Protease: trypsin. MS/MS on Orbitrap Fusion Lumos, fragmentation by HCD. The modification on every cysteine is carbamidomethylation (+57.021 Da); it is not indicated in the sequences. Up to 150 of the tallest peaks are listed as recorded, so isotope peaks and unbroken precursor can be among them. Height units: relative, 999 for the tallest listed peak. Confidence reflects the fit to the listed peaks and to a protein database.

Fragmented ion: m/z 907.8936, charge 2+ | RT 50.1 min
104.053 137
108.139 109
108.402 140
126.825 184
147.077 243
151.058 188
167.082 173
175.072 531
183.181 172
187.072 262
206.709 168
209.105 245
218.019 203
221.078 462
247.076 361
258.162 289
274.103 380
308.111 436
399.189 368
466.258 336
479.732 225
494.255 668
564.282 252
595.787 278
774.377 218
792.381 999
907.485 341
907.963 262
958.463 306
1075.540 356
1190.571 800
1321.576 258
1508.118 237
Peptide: WVAHPSNPSVDMGESSD (prob. 90%)
Theoretical neutral mass: 1813.7577 Da | Share of listed intensity explained: 75% | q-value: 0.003 | Termini: one end was not made by the enzyme | Stretches of unproven order: W1-H4, P5-N7, P8-V10, M12-E14, S16-D17
Annotated peaks:
- 792.381: b7
- 1190.571: b11
- 494.255: b4
- 175.072: internal SS
- 221.078: y2
- 308.111: y3
- 274.103: internal GES
- 399.189: internal PSVD
- 247.076: internal DM
- 1075.540: b10
- 466.258: a4
- 958.463: b9-18
- 258.162: a2
- 595.787: b11^2
- 187.072: internal GE
- 209.105: internal AH
- 147.077: internal SS-28
- 479.732: b9-18^2
- 774.377: b7-18
- 104.053: imm. M